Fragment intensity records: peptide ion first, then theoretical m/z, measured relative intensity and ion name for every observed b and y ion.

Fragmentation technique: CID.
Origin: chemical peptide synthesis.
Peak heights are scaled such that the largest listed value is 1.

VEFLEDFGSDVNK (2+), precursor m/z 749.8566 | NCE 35
picco 229.118: 0.150 b2
picco 261.156: 0.162 y2
picco 310.156: 0.001 y6++
picco 360.224: 0.079 y3
picco 376.187: 0.340 b3
picco 383.690: 0.002 y7++
picco 475.251: 0.198 y4
picco 489.271: 0.182 b4
picco 562.267: 0.261 y10++
picco 562.283: 0.261 y5
picco 618.313: 0.268 b5
picco 619.305: 0.895 y6
picco 635.801: 0.808 y11++
picco 700.322: 0.076 y12++
picco 733.340: 0.281 b6
picco 766.373: 0.490 y7
picco 880.409: 0.375 b7
picco 881.400: 0.977 y8
picco 937.430: 0.156 b8
picco 1010.443: 1.000 y9
picco 1024.462: 0.120 b9
picco 1123.527: 0.413 y10
picco 1139.489: 0.096 b10
picco 1238.558: 0.232 b11
picco 1270.595: 0.595 y11
picco 1352.600: 0.106 b12
picco 1399.638: 0.013 y12

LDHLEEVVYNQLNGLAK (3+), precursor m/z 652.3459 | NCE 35
picco 218.150: 0.120 y2
picco 229.118: 0.033 b2
picco 240.134: 0.006 b4++
picco 308.195: 0.008 y6++
picco 331.234: 0.033 y3
picco 366.177: 0.028 b3
picco 369.177: 0.033 b6++
picco 372.224: 0.039 y7++
picco 388.255: 0.214 y4
picco 418.711: 0.115 b7++
picco 429.246: 0.123 y8++
picco 468.245: 0.456 b8++
picco 479.261: 0.038 b4
picco 502.298: 0.957 y5
picco 510.777: 1.000 y9++
picco 549.777: 0.471 b9++
picco 560.311: 0.187 y10++
picco 606.798: 0.361 b10++
picco 608.304: 0.104 b5
picco 609.846: 0.064 y11++
picco 615.382: 0.816 y6
picco 670.828: 0.580 b11++
picco 674.367: 0.017 y12++
picco 727.370: 0.323 b12++
picco 737.346: 0.109 b6
picco 738.888: 0.061 y13++
picco 743.441: 0.335 y7
picco 784.391: 0.208 b13++
picco 795.430: 0.020 y14++
picco 812.902: 0.054 b14++
picco 836.415: 0.630 b7
picco 857.484: 0.409 y8
picco 863.960: 0.072 y15++
picco 935.483: 0.906 b8
picco 1020.547: 0.325 y9
picco 1098.547: 0.187 b9
picco 1119.616: 0.035 y10
picco 1212.589: 0.026 b10
picco 1218.684: 0.001 y11
picco 1340.648: 0.004 b11

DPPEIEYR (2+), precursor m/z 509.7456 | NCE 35
picco 175.119: 0.043 y1
picco 213.087: 0.187 b2
picco 310.140: 0.038 b3
picco 338.182: 0.090 y2
picco 355.179: 0.001 y5++
picco 403.706: 0.842 y6++
picco 439.182: 0.074 b4
picco 452.232: 0.323 y7++
picco 467.225: 0.110 y3
picco 552.266: 0.060 b5
picco 580.309: 0.127 y4
picco 681.309: 0.064 b6
picco 709.352: 0.088 y5
picco 806.404: 1.000 y6
picco 844.372: 0.065 b7
picco 903.457: 0.001 y7

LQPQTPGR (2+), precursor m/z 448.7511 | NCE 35
picco 175.119: 0.001 y1
picco 215.624: 0.001 y4++
picco 232.140: 0.001 y2
picco 242.150: 0.444 b2
picco 279.653: 0.001 y5++
picco 328.180: 0.335 y6++
picco 339.203: 0.001 b3
picco 392.209: 0.008 y7++
picco 430.241: 0.017 y4
picco 467.261: 0.004 b4
picco 558.299: 0.002 y5
picco 568.309: 0.008 b5
picco 655.352: 1.000 y6
picco 665.362: 0.001 b6
picco 722.383: 0.001 b7

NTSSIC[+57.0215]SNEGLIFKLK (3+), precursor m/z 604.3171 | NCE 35
picco 216.098: 0.062 b2
picco 260.197: 0.008 y2
picco 268.184: 0.005 y4++
picco 303.130: 0.012 b3
picco 324.726: 0.004 y5++
picco 381.268: 0.005 y6++
picco 388.292: 0.009 y3
picco 390.162: 0.007 b4
picco 409.779: 0.027 y7++
picco 474.300: 0.020 y8++
picco 531.321: 0.019 y9++
picco 535.360: 0.040 y4
picco 574.837: 0.076 y10++
picco 648.444: 0.040 y5
picco 654.853: 0.164 y11++
picco 711.395: 0.130 y12++
picco 754.911: 0.341 y13++
picco 761.528: 0.044 y6
picco 776.377: 0.057 b14++
picco 798.427: 1.000 y14++
picco 818.550: 0.044 y7
picco 832.919: 0.021 b15++
picco 848.951: 0.035 y15++
picco 864.352: 0.005 b8
picco 947.592: 0.012 y8
picco 993.394: 0.006 b9
picco 1061.635: 0.005 y9
picco 1148.667: 0.001 y10
picco 1276.584: 0.001 b12
picco 1308.698: 0.001 y11

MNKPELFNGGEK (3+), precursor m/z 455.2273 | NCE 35
picco 147.113: 0.003 y1
picco 167.092: 0.001 y3++
picco 236.123: 0.002 b4++
picco 246.091: 0.024 b2
picco 252.624: 0.012 y5++
picco 276.155: 0.011 y2
picco 300.644: 0.004 b5++
picco 326.158: 0.056 y6++
picco 333.177: 0.006 y3
picco 357.186: 0.065 b6++
picco 374.186: 0.005 b3
picco 382.701: 0.022 y7++
picco 390.198: 0.064 y4
picco 430.720: 0.047 b7++
picco 447.222: 0.003 y8++
picco 471.238: 0.007 b4
picco 487.742: 0.021 b8++
picco 495.748: 0.039 y9++
picco 504.241: 0.147 y5
picco 516.253: 0.009 b9++
picco 544.763: 0.013 b10++
picco 559.796: 0.233 y10++
picco 600.281: 0.032 b5
picco 609.285: 0.048 b11++
picco 616.817: 1.000 y11++
picco 651.310: 0.101 y6
picco 713.365: 0.036 b6
picco 764.394: 0.013 y7
picco 860.433: 0.013 b7
picco 893.436: 0.003 y8
picco 974.476: 0.002 b8
picco 990.489: 0.034 y9
picco 1031.498: 0.001 b9

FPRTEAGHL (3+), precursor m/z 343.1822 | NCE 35
picco 132.102: 0.013 y1
picco 199.113: 0.004 y4++
picco 201.118: 0.003 b3++
picco 245.128: 0.007 b2
picco 251.642: 0.005 b4++
picco 269.161: 0.003 y2
picco 314.158: 0.002 y6++
picco 316.164: 0.026 b5++
picco 326.182: 0.015 y3
picco 351.682: 0.003 b6++
picco 380.193: 0.001 b7++
picco 392.209: 0.086 y7++
picco 397.219: 0.034 y4
picco 401.230: 0.002 b3
picco 440.735: 1.000 y8++
picco 448.722: 0.083 b8++
picco 502.277: 0.001 b4
picco 526.262: 0.002 y5
picco 627.310: 0.001 y6
picco 631.320: 0.002 b5
picco 702.357: 0.001 b6
picco 759.378: 0.002 b7
picco 783.411: 0.001 y7

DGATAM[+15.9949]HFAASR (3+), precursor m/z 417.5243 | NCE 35
picco 167.098: 0.004 y3++
picco 173.056: 0.106 b2
picco 175.119: 0.016 y1
picco 244.093: 0.123 b3
picco 262.151: 0.024 y2
picco 276.150: 0.008 y5++
picco 333.188: 0.055 y3
picco 345.140: 0.142 b4
picco 350.640: 0.007 b7++
picco 404.225: 0.059 y4
picco 418.198: 0.021 y7++
picco 424.174: 0.010 b8++
picco 453.716: 0.363 y8++
picco 459.692: 0.029 b9++
picco 495.211: 0.234 b10++
picco 504.240: 1.000 y9++
picco 538.727: 0.008 b11++
picco 539.759: 0.243 y10++
picco 551.294: 0.189 y5
picco 563.213: 0.005 b6
picco 568.269: 0.052 y11++
picco 688.353: 0.009 y6
picco 700.272: 0.004 b7

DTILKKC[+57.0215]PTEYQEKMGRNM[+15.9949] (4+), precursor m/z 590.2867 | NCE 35
picco 166.053: 0.002 y1
picco 217.082: 0.077 b2
picco 247.113: 0.009 y4++
picco 251.456: 0.028 y6+++
picco 280.096: 0.022 y2
picco 286.176: 0.010 b5++
picco 287.162: 0.003 b7+++
picco 294.470: 0.010 y7+++
picco 312.633: 0.290 y5++
picco 330.166: 0.085 b3
picco 337.157: 0.004 y8+++
picco 350.224: 0.015 b6++
picco 353.195: 0.003 b9+++
picco 391.511: 0.008 y9+++
picco 396.209: 0.006 b10+++
picco 430.239: 0.093 b7++
picco 434.525: 0.010 y10+++
picco 436.197: 0.023 y3
picco 441.202: 0.020 y7++
picco 443.250: 0.065 b4
picco 468.208: 0.014 y11+++
picco 478.765: 0.021 b8++
picco 493.219: 0.337 y4
picco 493.250: 0.337 b12+++
picco 500.559: 0.266 y12+++
picco 505.231: 0.032 y8++
picco 529.289: 0.048 b9++
picco 536.264: 0.011 b13+++
picco 553.902: 0.166 y13+++
picco 578.963: 0.112 b14+++
picco 593.810: 0.023 b10++
picco 596.601: 0.127 y14+++
picco 622.643: 0.152 b15+++
picco 624.259: 0.555 y5
picco 639.299: 0.489 y15+++
picco 641.650: 0.021 b16+++
picco 651.284: 0.200 y10++
picco 675.342: 0.084 b11++
picco 693.684: 0.226 b17+++
picco 699.440: 0.122 b6
picco 701.808: 0.083 y11++
picco 731.698: 0.093 b18+++
picco 739.371: 0.087 b12++
picco 748.371: 0.081 y18+++
picco 750.334: 1.000 y12++
picco 752.354: 0.182 y6
picco 803.893: 0.142 b13++
picco 830.350: 0.271 y13++
picco 859.471: 0.096 b7
picco 867.940: 0.208 b14++
picco 881.397: 0.058 y7
picco 894.397: 0.291 y14++
picco 933.460: 0.012 b15++
picco 956.523: 0.004 b8
picco 958.445: 0.039 y15++
picco 961.971: 0.002 b16++
picco 1009.455: 0.016 y8
picco 1057.571: 0.004 b9
picco 1071.529: 0.002 y17++
picco 1172.519: 0.007 y9
picco 1186.614: 0.006 b10
picco 1301.561: 0.002 y10
picco 1349.677: 0.003 b11
picco 1402.609: 0.001 y11
picco 1477.736: 0.001 b12
picco 1499.662: 0.002 y12
picco 1787.787: 0.001 y14